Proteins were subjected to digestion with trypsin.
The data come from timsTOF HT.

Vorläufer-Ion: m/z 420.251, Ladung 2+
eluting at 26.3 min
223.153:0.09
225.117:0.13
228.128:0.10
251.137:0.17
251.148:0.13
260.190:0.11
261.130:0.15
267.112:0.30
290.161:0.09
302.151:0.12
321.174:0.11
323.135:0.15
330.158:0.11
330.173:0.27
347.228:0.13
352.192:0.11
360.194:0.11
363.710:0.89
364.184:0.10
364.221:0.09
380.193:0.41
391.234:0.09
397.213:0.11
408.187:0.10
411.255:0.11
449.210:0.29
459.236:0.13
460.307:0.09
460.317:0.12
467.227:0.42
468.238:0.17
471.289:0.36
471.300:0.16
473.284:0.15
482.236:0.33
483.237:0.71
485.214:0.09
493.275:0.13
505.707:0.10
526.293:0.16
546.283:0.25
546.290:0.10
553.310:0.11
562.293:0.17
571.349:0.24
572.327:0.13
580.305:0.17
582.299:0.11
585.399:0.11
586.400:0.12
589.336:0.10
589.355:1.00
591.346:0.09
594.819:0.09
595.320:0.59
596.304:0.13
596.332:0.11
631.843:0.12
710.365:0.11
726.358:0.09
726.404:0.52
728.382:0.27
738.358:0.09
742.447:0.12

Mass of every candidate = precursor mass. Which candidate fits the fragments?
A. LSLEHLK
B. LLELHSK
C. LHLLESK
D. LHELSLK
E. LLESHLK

Final answer: D, LHELSLK.

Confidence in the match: 0.95
Peak labels: 347.23 -> y3; 460.32 -> y4; 589.36 -> y5; 726.40 -> y6; 363.71 -> y6²⁺; 251.15 -> b2; 380.19 -> b3; 493.28 -> b4; 580.31 -> b5; 571.35 -> y5-H2O; 572.33 -> y5-NH3; 562.29 -> b5-H2O; 223.15 -> a2; 352.19 -> a3; 411.26 -> precursor-H2O²⁺